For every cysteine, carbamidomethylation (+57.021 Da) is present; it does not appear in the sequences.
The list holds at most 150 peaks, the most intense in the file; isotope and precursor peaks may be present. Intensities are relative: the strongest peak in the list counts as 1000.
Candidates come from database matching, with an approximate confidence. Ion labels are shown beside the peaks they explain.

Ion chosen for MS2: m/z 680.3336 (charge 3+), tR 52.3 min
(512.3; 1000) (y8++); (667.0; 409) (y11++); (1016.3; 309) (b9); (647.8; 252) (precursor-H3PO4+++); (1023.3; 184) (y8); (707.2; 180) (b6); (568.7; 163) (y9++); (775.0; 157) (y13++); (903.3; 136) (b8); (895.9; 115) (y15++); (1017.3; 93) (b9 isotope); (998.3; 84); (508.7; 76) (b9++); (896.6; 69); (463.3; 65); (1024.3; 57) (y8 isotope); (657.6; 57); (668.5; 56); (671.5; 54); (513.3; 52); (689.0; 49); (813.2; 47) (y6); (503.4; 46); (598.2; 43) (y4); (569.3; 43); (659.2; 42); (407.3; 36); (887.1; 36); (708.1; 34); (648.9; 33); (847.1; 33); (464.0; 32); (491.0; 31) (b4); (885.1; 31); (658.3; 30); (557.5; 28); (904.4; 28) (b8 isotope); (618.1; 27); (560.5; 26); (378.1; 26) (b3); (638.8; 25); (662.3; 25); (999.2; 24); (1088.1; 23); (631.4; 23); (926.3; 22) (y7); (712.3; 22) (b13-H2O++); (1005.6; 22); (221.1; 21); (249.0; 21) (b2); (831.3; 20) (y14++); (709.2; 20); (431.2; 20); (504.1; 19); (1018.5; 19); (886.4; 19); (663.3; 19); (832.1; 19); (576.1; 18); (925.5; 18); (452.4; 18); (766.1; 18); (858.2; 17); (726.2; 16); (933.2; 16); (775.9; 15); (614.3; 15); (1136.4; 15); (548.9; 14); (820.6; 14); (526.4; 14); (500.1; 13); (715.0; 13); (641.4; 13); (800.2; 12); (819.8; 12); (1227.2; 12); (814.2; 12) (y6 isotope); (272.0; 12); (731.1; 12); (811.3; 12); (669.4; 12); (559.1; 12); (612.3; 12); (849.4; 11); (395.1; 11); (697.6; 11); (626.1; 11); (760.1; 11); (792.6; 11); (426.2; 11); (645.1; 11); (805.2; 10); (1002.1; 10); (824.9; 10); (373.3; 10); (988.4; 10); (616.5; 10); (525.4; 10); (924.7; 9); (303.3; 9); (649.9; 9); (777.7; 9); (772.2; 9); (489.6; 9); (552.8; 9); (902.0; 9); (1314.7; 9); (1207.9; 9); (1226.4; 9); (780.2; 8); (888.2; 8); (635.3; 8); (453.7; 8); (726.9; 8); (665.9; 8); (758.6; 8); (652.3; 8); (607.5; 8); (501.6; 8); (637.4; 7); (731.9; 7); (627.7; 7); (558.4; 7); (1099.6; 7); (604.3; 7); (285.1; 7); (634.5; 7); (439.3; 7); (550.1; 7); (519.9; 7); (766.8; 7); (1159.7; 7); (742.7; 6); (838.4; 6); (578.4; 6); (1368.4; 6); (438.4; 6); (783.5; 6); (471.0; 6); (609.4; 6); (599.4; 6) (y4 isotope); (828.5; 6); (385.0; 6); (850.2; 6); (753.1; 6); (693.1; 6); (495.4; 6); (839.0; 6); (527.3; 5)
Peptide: TFEISEPVIPLSQS(ph)QQR - very strong
Mods: phosphorylation on S14 | Monoisotopic mass: 2037.9772 Da | Cleavages seen: 9 of 16 | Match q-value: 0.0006 | Protein match: Non-structural maintenance of chromosomes element 4 (Nsmce4a, G3XA30) | Species: Mus musculus | Residues whose order the peaks leave open: T1-F2, S5-E6, P7-V8, S12-Q13, S14-R17

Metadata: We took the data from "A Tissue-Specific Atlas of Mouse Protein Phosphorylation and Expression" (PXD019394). The analysed material came from Mus musculus. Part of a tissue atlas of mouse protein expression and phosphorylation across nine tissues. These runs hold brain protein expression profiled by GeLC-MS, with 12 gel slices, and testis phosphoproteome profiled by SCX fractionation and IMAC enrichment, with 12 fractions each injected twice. The sample: run type: fraction series; material: testis; extract: phosphopeptides, SCX-IMAC enrichment; fraction: 3. The proteins underwent trypsin digestion. Instrument: LTQ Orbitrap, CID. Expect fragment mass errors of up to 0.5 m/z.